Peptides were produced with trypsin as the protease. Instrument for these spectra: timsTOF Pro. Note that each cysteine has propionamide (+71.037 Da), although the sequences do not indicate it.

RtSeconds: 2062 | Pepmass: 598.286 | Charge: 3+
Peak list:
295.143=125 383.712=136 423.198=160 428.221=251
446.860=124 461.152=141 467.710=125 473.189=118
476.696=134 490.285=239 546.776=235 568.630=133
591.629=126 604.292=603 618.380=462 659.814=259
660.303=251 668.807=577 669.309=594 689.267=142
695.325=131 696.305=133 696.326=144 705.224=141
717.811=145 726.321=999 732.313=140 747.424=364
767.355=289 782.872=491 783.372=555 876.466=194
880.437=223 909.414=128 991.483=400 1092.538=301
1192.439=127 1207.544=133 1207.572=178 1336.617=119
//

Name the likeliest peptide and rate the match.
EVLDEDTDEEKETLK, 99%

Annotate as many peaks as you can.
490.285 -> y4 | 618.380 -> y5 | 747.424 -> y6 | 876.466 -> y7 | 991.483 -> y8 | 1092.538 -> y9 | 546.776 -> y9 2+ | 1207.572 -> y10 | 604.292 -> y10 2+ | 1336.617 -> y11 | 668.807 -> y11 2+ | 726.321 -> y12 2+ | 782.872 -> y13 2+ | 659.814 -> y11-H2O 2+ | 660.303 -> y11-NH3 2+ | 717.811 -> y12-NH3 2+ | 461.152 -> int. DEDT | 473.189 -> int. LDED | 669.309 -> y11 2+ iso1 | 783.372 -> y13 2+ iso1

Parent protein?
Rab GTPase-activating protein 1 (RABGAP1, Q9Y3P9), residues 990 to 1004.

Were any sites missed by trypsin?
Uncut after K11; total 1.